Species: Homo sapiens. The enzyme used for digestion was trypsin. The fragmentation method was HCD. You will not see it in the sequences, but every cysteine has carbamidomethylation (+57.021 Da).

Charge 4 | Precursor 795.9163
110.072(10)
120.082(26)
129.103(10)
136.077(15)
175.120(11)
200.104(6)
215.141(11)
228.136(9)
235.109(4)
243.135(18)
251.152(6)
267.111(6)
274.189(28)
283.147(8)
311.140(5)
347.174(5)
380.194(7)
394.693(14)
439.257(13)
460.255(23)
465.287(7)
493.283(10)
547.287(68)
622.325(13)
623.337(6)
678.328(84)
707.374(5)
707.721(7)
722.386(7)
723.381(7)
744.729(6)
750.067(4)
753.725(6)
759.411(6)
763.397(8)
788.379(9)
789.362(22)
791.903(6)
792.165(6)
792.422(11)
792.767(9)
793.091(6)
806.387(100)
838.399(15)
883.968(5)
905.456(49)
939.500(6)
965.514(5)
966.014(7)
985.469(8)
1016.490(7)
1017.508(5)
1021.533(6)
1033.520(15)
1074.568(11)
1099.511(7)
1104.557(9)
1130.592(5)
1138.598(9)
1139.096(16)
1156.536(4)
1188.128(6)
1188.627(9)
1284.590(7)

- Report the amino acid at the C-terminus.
  Arginine (R)

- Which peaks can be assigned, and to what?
  806.387,y7
678.328,y6
547.287,y5
905.456,y8
274.189,y2
120.082,immonium F
460.255,y4
789.362,y7-17
243.135,b2
1139.096,b19^2 isotope
136.077,immonium Y
838.399,b7
1033.520,y9
394.693,y7-18^2
622.325,b5
215.141,a2
792.422,b20^3
175.120,y1
1074.568,b18^2
493.283,b4
110.072,immonium H
228.136,int QV
788.379,y7-18
1104.557,y10
1188.627,b20^2 isotope
1138.598,b19^2
985.469,b8
283.147,int YF-28
763.397,b13^2
966.014,b16^2 isotope
380.194,int ELH
1284.590,b11
1016.490,y9-17
1099.511,b9
465.287,a4
251.152,int LH
200.104,int AQ
267.111,int HE
1188.128,b20^2
965.514,b16^2
311.140,int YF
347.174,int FAQ
1156.536,b10

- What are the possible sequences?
  IELHETDFNGQKLKLYFAQVQMSGEVR (0.99)